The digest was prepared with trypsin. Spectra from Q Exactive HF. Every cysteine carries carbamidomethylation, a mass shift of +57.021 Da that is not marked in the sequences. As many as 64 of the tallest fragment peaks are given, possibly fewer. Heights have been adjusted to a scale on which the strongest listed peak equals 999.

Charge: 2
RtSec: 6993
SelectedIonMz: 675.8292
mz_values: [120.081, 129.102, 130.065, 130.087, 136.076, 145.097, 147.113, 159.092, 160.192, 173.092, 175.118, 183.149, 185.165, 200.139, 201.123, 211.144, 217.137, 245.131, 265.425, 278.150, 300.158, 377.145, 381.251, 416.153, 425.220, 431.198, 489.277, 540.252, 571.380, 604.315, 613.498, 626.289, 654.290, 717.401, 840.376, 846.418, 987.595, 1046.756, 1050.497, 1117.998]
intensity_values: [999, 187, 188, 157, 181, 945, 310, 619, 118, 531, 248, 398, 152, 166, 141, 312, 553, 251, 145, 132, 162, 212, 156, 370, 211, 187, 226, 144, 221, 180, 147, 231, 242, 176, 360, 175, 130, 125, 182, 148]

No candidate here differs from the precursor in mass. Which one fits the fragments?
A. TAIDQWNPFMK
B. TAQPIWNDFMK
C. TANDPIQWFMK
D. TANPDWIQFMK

B

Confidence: confident, 99%
Fragment matches: 147.11 y1, 278.15 y2, 425.22 y3, 540.25 y4, 654.29 y5, 840.38 y6, 1050.50 y8, 173.09 b2, 129.10 y1-H2O, 130.09 y1-NH3, 145.10 a2, 183.15 int(PI-CO), 211.14 int(PI), 377.15 int(NDF), 416.15 int(WND), 626.29 int(PIWND), 120.08 Imm-F, 159.09 Imm-W